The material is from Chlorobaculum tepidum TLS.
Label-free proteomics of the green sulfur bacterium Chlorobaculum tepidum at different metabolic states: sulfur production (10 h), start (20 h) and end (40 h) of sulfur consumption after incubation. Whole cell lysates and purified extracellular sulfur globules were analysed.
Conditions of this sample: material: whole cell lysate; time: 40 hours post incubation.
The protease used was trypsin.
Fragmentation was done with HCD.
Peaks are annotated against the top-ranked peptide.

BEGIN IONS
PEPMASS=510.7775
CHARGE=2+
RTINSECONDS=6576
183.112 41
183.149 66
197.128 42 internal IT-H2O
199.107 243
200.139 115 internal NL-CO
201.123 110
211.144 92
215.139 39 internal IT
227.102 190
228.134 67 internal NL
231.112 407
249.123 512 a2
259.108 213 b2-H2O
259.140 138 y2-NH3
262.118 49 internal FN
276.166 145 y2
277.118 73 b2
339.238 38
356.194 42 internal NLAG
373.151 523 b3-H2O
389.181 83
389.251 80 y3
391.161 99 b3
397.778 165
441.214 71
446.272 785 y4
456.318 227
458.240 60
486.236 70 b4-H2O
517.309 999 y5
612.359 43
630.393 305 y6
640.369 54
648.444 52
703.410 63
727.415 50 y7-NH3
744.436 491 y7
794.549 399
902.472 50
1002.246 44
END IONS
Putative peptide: EFNLAGITR (confidence 0.99)
Mods: none; Intensity explained: 66%; Backbone bonds with an ion: 6 of 8; Source protein: Small ribosomal subunit biogenesis GTPase RsgA (rsgA, Q8KC52); Species: Chlorobaculum tepidum; Observed mass: 1019.540 Da